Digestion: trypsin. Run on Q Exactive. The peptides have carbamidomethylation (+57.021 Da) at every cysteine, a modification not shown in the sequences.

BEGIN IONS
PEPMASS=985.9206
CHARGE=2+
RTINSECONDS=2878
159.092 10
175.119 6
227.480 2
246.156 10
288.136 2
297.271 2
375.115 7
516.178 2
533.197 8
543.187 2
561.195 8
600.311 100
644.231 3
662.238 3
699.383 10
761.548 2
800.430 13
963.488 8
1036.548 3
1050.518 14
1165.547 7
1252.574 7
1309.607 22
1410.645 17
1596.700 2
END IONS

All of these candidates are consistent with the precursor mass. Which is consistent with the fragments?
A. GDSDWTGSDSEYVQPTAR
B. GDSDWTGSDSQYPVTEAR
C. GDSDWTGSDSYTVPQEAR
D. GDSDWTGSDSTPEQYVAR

Choice C (GDSDWTGSDSYTVPQEAR).

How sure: secure, 99%
Identified fragments: y1 +R = 175.119, y2 +A = 246.156, y5 +PQE = 600.311, y6 +V = 699.383, y7 +T = 800.430, y8 +Y = 963.488, y9 +S = 1050.518, y10 +D = 1165.547, y11 +S = 1252.574, y12 +G = 1309.607, y13 +T = 1410.645, y14 +W = 1596.700, b4 = 375.115, b5 +W = 561.195, b6 +T = 662.238, b5-H2O = 543.187, b6-H2O = 644.231, a5 = 533.197, internal WT = 288.136, imm. W = 159.092